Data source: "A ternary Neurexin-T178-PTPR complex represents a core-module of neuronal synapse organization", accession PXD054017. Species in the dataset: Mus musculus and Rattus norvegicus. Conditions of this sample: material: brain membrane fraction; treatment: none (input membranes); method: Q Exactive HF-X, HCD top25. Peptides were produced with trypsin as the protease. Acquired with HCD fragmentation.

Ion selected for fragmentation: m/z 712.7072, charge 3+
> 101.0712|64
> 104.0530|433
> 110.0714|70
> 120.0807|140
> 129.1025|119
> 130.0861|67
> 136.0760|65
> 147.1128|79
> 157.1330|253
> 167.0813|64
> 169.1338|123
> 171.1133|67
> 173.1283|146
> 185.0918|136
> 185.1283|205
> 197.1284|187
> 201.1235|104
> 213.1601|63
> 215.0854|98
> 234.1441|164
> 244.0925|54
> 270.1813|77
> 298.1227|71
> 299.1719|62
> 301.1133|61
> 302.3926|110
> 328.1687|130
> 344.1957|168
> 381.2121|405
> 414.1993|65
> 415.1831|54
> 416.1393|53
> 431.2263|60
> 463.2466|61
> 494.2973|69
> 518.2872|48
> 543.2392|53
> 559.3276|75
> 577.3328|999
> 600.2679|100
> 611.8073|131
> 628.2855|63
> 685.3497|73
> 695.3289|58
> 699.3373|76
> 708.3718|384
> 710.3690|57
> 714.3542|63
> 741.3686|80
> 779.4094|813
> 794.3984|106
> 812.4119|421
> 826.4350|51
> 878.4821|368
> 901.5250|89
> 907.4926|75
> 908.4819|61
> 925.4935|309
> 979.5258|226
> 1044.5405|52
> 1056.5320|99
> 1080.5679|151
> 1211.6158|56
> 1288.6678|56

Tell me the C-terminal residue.
K, lysine.

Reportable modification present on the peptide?
No modifications to list.

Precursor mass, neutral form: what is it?
M = (m/z − 1.00728) × 3 = 2135.100 Da.

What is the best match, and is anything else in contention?
LADDQGLVLMTTVAMPVFSK [0.99]

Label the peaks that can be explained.
imm(Q) 101.0712 | imm(M) 104.0530 | imm(F) 120.0807 | y1-H2O 129.1025 | y1-NH3 130.0861 | y1 147.1128 | a2 157.1330 | PV-CO internal 169.1338 | GL internal 171.1133 | TV-CO internal 173.1283 | b2 185.1283 | PV internal 197.1284 | TV internal 201.1235 | LV internal 213.1601 | y2 234.1441 | DQ internal 244.0925 | GLV internal 270.1813 | QGL internal 299.1719 | DQG internal 301.1133 | MPV internal 328.1687 | VLM internal 344.1957 | y3 381.2121 | DQGL internal 414.1993 | b4 415.1831 | DDQG internal 416.1393 | y8-NH3++ 431.2263 | b5 543.2392 | y5-H2O 559.3276 | y5 577.3328 | b6 600.2679 | b7-H2O 695.3289 | y6 708.3718 | y7 779.4094 | b8-H2O 794.3984 | b8 812.4119 | y8 878.4821 | b9-H2O 907.4926 | b9-NH3 908.4819 | b9 925.4935 | y9 979.5258 | b10 1056.5320 | y10 1080.5679 | y11 1211.6158